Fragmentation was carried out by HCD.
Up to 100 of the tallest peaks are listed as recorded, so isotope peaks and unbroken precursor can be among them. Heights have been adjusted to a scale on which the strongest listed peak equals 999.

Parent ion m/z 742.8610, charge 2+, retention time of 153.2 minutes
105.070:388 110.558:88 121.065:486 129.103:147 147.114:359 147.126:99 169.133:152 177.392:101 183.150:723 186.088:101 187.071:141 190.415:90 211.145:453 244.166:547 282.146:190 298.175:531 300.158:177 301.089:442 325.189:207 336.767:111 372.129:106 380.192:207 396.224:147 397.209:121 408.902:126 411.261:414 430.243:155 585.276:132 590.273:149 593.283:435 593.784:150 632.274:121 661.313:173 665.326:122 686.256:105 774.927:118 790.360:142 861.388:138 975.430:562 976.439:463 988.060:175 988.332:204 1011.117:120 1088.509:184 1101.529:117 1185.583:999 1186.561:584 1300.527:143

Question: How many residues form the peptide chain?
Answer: Its length is 13 residues.

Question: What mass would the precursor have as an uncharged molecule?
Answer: A neutral mass of 1483.707 Da follows from (m/z − 1.00728) × 2.

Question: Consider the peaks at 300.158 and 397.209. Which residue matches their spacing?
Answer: The residue matching the gap of 97.051 is proline (P), residue mass 97.053.

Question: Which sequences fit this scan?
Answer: (+42.01)-GSLPLNAEAC(+57.02)WPK [0.99]

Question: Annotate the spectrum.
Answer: 129.103 [y1-H2O], 147.114 [y1], 187.071 [b2], 244.166 [y2], 282.146 [b3-H2O], 298.175 [int SLP], 300.158 [b3], 325.189 [int PLN], 396.224 [int PLNA], 397.209 [b4], 411.261 [int SLPL], 430.243 [y3], 590.273 [y4], 593.283 [y10++], 593.784 [y10++ isotope], 661.313 [y5], 790.360 [y6], 861.388 [y7], 975.430 [y8], 976.439 [y8 isotope], 1088.509 [y9], 1185.583 [y10]

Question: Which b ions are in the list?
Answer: b2, b3 and b4.